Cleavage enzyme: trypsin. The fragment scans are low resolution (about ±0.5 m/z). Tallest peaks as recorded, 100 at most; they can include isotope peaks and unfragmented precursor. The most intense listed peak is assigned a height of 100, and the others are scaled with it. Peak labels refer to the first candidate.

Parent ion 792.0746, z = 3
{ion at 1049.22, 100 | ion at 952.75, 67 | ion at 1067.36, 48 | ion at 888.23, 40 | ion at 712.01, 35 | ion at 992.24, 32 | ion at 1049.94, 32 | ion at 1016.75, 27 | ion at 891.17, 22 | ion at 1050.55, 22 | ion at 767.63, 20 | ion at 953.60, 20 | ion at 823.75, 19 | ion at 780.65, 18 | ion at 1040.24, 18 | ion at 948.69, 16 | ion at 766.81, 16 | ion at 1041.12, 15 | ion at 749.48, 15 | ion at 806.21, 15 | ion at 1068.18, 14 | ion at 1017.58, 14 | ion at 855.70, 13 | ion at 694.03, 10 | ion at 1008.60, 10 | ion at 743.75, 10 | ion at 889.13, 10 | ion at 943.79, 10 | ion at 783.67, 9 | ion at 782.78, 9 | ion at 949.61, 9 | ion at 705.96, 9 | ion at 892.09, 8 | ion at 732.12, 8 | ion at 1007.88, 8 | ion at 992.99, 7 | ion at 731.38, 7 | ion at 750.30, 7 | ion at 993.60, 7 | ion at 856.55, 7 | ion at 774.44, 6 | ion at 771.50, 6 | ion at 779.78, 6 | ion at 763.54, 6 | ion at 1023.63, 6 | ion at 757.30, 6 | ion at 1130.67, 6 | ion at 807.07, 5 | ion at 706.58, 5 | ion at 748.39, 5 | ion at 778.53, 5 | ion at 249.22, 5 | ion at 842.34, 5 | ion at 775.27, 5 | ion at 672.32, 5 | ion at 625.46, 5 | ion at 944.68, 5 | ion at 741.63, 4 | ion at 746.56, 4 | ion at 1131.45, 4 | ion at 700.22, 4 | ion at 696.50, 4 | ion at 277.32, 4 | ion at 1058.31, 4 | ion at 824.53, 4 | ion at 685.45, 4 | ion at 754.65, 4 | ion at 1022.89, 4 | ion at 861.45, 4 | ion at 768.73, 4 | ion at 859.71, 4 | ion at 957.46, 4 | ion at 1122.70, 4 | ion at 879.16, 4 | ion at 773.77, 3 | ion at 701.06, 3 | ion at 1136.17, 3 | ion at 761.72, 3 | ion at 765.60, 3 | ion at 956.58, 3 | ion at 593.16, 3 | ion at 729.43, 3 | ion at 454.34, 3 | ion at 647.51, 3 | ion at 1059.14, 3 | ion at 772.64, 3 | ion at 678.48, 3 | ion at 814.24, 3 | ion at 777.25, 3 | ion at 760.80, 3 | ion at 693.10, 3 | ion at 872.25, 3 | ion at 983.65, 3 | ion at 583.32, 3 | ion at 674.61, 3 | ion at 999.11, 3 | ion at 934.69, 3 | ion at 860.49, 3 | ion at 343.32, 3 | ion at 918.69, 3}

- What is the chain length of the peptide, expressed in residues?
  Its length is 22 residues.

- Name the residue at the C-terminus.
  Lysine, symbol K.

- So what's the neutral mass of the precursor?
  2373.202 Da [(m/z − 1.00728) × 3].

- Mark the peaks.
  625.46 y6, 696.50 y7 +A, 956.58 y9 +FI, 766.81 y14²⁺, 823.75 y15²⁺ +L, 888.23 y16²⁺ +E, 952.75 y17²⁺ +E, 1016.75 y18²⁺ +Q, 1067.36 y19²⁺ +T, 712.01 y19³⁺, 749.48 y20³⁺ +I, 343.32 b4, 729.43 b7 +QEE, 842.34 b8 +L, 783.67 b14²⁺, 992.24 b19-H2O²⁺, 1049.22 b20-H2O²⁺

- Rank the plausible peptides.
  1. AGITQEELANEVYFIAGHGNLK (prob. 0.99)

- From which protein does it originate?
  Probable arginine--tRNA ligase, mitochondrial (CGI_10019203, K1Q462), residues 22 to 43; number of other genes with the same peptide: 2.

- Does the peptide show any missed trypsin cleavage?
  Missed cleavages: none.

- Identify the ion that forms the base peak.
  Assignment for m/z 1049.22: b20-H2O²⁺, i.e. the first 20 residues (AGITQEELANEVYFIAGHGN), charge 2+ after loss of water.

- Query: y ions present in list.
  y6, y7, y9, y14, y15, y16, y17, y18, y19 and y20.